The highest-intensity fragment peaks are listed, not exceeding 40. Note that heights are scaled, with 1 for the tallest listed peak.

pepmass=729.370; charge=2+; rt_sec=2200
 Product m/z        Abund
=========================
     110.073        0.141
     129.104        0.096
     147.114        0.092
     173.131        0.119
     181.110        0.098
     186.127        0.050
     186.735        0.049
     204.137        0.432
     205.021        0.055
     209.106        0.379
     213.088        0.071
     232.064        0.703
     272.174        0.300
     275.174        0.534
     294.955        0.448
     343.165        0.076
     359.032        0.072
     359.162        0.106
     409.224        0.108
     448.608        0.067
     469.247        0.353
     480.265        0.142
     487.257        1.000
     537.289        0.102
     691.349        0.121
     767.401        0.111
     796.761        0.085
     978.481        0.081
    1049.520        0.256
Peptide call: TVAHAGMVGFPN(deam)AGK - 99%
Modifications: deamidation on N12
Formula: C64H100N18O19S
Calculated mass: 1456.7133 Da
Explained intensity: 63%
Species: Homo sapiens
Neutral mass: 1456.725 Da
Interpreted peaks: y1 = 147.114, y2 = 204.137, y3 = 275.174, y5 = 487.257, y7 = 691.349, y10 = 978.481, y11 = 1049.520, b4 = 409.224, b5 = 480.265, b6 = 537.289, b8 = 767.401, y1-H2O = 129.104, y2-H2O = 186.127, a2 = 173.131, internal AH-CO = 181.110, internal AH = 209.106, internal PN(deam) = 213.088, Imm-H = 110.073

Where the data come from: The sample material stems from Homo sapiens. Proteins were proteolysed with trypsin. Which fragmentation method? HCD.